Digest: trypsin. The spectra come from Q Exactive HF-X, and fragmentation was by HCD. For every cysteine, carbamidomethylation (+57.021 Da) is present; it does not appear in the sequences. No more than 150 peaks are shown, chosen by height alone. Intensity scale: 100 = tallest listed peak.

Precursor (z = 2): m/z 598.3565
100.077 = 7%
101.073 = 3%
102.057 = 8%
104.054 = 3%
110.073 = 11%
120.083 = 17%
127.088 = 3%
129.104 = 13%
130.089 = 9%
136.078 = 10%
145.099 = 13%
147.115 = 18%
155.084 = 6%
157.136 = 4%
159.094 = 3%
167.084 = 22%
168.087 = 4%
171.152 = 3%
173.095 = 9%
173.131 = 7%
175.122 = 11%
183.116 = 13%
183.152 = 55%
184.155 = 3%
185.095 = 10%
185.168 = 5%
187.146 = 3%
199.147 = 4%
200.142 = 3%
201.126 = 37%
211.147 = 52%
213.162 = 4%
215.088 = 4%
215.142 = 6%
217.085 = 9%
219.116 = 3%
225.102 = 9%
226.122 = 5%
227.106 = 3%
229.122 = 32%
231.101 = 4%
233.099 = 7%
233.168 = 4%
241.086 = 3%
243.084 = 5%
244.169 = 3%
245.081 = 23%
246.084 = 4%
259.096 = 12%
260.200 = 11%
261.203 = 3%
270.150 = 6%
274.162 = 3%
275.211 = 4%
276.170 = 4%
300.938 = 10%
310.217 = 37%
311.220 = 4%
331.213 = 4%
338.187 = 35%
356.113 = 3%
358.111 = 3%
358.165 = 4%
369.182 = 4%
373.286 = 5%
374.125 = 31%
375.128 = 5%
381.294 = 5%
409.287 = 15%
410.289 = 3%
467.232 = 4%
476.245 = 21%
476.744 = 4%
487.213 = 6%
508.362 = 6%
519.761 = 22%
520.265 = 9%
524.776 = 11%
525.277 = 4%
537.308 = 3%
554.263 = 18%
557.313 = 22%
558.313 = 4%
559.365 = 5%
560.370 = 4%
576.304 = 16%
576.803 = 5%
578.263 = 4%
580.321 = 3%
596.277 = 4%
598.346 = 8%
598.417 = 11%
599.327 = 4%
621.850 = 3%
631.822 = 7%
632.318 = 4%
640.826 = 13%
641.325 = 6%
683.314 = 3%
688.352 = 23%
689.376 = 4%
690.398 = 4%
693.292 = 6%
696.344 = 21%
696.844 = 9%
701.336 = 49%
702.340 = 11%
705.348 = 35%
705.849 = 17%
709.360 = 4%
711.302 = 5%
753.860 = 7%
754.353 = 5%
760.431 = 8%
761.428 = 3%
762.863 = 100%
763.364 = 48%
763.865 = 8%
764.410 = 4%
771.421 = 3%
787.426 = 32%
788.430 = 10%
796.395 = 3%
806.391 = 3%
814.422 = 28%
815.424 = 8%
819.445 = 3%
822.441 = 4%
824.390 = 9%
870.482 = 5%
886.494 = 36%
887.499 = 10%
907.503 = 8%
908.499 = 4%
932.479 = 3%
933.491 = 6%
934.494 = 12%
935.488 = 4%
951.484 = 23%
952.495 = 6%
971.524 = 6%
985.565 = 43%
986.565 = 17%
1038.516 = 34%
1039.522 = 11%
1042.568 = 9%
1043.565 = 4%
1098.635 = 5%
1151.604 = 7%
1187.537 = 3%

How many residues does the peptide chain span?
11 amino acid residues.

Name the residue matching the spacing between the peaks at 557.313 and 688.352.
The observed gap, 131.039, agrees with the residue mass of methionine (M), 131.040.

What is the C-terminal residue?
Arginine (R).

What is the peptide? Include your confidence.
PIVVVMPEVGR - confident, 99%

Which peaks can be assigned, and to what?
183.15 (a(2)), 211.15 (b(2)), 985.57 (y(9)), 310.22 (b(3)), 886.49 (y(8)), 787.43 (y(7)), 688.35 (y(6)), 557.31 (y(5)), 986.57 (y(9) iso1), 409.29 (b(4)), 175.12 (y(1)), 887.50 (y(8) iso1), 788.43 (y(7) iso1), 102.06 (immonium E), 508.36 (b(5)), 381.29 (a(4)), 331.21 (y(3)), 311.22 (b(3) iso1), 558.31 (y(5) iso1), 104.05 (immonium M), 184.16 (a(2) iso1), 410.29 (b(4) iso1)

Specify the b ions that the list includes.
b2, b3, b4 and b5.